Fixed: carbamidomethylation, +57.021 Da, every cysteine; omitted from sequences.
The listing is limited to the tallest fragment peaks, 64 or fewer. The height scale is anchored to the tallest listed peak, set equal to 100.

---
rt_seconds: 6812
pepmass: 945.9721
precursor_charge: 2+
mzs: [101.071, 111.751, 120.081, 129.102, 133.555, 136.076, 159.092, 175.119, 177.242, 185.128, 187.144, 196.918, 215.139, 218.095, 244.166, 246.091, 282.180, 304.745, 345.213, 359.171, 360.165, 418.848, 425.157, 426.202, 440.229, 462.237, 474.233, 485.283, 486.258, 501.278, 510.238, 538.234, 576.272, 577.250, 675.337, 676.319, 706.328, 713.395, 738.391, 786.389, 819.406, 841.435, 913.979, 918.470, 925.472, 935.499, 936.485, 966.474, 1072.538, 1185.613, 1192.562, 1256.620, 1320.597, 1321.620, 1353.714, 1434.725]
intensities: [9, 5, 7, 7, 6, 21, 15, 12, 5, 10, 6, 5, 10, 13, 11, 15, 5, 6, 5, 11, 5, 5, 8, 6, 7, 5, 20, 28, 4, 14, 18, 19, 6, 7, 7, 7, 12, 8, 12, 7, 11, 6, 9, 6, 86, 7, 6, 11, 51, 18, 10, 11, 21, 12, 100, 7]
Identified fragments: 175.12 -> y1, 485.28 -> y5, 713.40 -> y7, 925.47 -> y9, 1072.54 -> y10, 1185.61 -> y11, 1353.71 -> y13, 538.23 -> b5, 706.33 -> b7, 819.41 -> b8, 966.47 -> b9, 474.23 -> b5-CH4SO, 510.24 -> a5, 913.98 -> parent-CH4SO(2+), 185.13 -> internal-AL, 282.18 -> internal-PAL, 120.08 -> F immonium, 136.08 -> Y immonium
Likeliest peptide: LGYGM(+15.99)PALFPDEVPGGVR
Match confidence: 0.90
PTMs: oxidation on M5
Calculated mass: 1889.9346 Da
Mass error: -2.6 ppm
Explained intensity: 59%
Order not fixed by the main ion series: L1-M5, P6-A7, P10-D11, E12-V13, P14-V17

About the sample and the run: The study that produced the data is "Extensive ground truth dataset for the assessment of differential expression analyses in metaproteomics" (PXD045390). The peptides come from proteins digested with trypsin. The fragmentation method was HCD, and the measurements were made on Orbitrap Exploris 480.